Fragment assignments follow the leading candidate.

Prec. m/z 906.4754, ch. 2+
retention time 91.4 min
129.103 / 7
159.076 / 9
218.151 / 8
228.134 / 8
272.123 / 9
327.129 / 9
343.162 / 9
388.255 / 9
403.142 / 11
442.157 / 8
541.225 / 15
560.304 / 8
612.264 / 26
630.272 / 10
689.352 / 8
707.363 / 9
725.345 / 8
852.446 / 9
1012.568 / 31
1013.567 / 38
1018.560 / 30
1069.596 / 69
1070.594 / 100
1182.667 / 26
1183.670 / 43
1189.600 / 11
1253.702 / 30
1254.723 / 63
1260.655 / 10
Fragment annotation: 218.151 y2+, 388.255 y4+, 689.352 y7+, 1012.568 y10+, 1069.596 y11+, 1182.667 y12+, 1253.702 y13+, 159.076 b2+, 403.142 b4+, 630.272 b7+, 129.103 y1-H2O+, 442.157 b5-H2O+, 541.225 b6-H2O+, 612.264 b7-H2O+, 725.345 b8-H2O+, 272.123 internal DGV, 343.162 internal DGVA, 1013.567 y10+ M+1
Matches:
* GTEDGVAIGPLIDADAVAK	very strong
Calculated mass: 1810.9313 Da | Precursor error: +2.8 ppm | Share of listed intensity explained: 52% | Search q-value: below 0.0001 | From protein: NAD-dependent succinate-semialdehyde dehydrogenase (NMQ05_14295, A0ACD4B3R4) | Protein positions: 326-344 | Order not fixed by the main ion series: G1-T2, E3-D4, G5-V6, P10-I12, D13-D15, A16-V17, A18-K19
Apparently also in the isolation window: LGGPDLAGNPTLFDAVQK (2+, m/z 906.98): 228.134 b3+, 560.304 y5+, 1018.560 y9+, 1260.655 y12+

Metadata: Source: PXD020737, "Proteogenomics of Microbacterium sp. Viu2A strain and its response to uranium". Species sampled: Microbacterium sp. Conditions of this sample: strain: Viu2A. Proteins were subjected to digestion with trypsin. Instrument used: Q Exactive HF.